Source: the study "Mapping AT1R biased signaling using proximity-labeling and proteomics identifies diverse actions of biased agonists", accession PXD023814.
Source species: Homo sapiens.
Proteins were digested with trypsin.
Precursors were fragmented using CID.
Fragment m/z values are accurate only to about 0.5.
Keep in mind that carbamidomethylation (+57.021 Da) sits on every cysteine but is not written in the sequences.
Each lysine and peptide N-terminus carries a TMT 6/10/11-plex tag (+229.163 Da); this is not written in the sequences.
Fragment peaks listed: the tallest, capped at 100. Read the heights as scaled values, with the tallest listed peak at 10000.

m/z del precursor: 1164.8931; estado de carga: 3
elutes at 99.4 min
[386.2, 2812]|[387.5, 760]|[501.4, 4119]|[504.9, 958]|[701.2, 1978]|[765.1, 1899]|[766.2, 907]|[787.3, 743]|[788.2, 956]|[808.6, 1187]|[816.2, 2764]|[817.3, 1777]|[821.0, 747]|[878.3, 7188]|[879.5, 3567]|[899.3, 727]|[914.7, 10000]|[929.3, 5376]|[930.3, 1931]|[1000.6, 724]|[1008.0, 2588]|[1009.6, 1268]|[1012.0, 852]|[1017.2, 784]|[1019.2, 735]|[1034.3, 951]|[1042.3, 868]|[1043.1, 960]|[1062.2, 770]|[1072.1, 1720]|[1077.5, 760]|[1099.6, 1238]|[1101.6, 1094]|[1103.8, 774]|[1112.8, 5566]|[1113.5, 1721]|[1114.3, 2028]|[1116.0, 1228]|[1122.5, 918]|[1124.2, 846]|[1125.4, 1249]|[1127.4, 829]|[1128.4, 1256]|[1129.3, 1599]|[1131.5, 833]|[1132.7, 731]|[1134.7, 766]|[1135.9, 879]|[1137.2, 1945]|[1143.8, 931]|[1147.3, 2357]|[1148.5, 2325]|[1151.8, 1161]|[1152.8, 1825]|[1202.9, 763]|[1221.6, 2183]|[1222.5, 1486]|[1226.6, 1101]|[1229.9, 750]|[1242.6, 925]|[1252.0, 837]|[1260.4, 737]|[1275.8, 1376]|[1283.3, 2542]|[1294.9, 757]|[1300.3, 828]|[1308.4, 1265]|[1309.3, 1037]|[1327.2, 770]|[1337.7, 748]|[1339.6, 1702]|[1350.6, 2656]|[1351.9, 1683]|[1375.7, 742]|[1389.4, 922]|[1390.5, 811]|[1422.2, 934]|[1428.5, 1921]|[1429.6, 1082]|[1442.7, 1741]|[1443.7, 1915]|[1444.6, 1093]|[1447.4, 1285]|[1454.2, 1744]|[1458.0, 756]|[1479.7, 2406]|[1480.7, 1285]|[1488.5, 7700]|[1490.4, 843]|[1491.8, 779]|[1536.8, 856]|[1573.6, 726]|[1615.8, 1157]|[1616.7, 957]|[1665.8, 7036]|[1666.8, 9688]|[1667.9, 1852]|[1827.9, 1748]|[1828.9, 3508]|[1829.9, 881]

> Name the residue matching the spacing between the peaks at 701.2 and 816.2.
Between the peaks lies a gap of 115.0, matching aspartate (D), for which the residue mass is 115.0.

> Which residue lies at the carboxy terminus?
R = arginine.

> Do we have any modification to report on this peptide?
Yes, list oxidation on M8.

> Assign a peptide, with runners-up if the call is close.
SLGYDLPM[+15.9949]VEEGEPDPEFEAILDTVDPNR - high, 99%

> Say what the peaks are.
386.2 is y3; 501.4 is y4; 701.2 is y6; 816.2 is y7; 929.3 is y8; 1113.5 is y10; 1242.6 is y11; 1389.4 is y12; 1615.8 is y14; 808.6 is y14++; 1827.9 is y16; 914.7 is y16++; 1072.1 is y19++; 1308.4 is y23++; 1422.2 is y25++; 878.3 is b6; 1122.5 is b8; 1221.6 is b9; 1350.6 is b10; 1479.7 is b11; 1536.8 is b12; 1665.8 is b13; 1339.6 is b22++; 1447.4 is b24++; 817.3 is y7 isotope; 879.5 is b6 isotope; 930.3 is y8 isotope; 1222.5 is b9 isotope; 1390.5 is y12 isotope; 1480.7 is b11 isotope; 1616.7 is y14 isotope